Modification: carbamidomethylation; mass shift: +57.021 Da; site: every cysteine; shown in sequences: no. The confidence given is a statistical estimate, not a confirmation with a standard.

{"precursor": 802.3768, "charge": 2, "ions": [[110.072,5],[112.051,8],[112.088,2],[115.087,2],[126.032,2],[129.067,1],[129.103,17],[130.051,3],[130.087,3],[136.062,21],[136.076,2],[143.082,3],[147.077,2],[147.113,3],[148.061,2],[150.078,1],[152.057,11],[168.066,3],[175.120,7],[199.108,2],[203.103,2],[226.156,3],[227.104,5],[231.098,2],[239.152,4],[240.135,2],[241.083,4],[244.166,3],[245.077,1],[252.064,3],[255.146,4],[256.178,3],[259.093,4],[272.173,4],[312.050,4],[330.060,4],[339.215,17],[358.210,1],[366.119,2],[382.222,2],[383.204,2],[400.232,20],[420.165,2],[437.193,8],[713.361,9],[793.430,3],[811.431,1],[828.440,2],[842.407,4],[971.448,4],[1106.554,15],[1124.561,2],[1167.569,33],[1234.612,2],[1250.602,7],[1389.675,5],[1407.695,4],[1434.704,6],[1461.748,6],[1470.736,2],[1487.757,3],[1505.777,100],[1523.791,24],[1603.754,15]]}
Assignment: VRT[+79.9663]PVEEPTDQPR
Reliability: almost certain, 99%
Also possible: none in contention
Modified residues: phosphorylation on T3; Chemical formula: C64H107N20O26P; Monoisotopic mass: 1602.7403 Da; Cleavages seen: 8 of 12; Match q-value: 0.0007; Source protein: Msx2-interacting protein (A0A913YPX2); Species: Exaiptasia diaphana; Stretches of unproven order: V1-R2, P4-V5, P8-D10
Annotation: y1 at 175.120; y2 at 272.173; y3 at 400.232; y6 at 713.361; y7 at 842.407; y8 at 971.448; y10 at 1167.569; b2 at 256.178; b3 at 437.193; y2-NH3 at 255.146; y3-H2O at 382.222; y3-NH3 at 383.204; y11-H3PO4 at 1250.602; b2-NH3 at 239.152; b3-H3PO4 at 339.215; b3-NH3 at 420.165; b7-H3PO4 at 793.430; b10-H3PO4 at 1106.554; b11-H3PO4 at 1234.612; parent at 1603.754; R-NH3 immonium at 112.088

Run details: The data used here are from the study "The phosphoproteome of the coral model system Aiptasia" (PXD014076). Derived from Exaiptasia diaphana. Phosphoproteomics of the sea anemone Aiptasia comparing aposymbiotic (symbiont-free) and symbiotic anemones. Recorded for this sample: material: whole anemones; extract: TiO2 phosphopeptide enrichment after high pH fractionation. Cleavage enzyme: trypsin. The peak lists were processed by MaxQuant, which moves fragments of known charge to their 1+ m/z.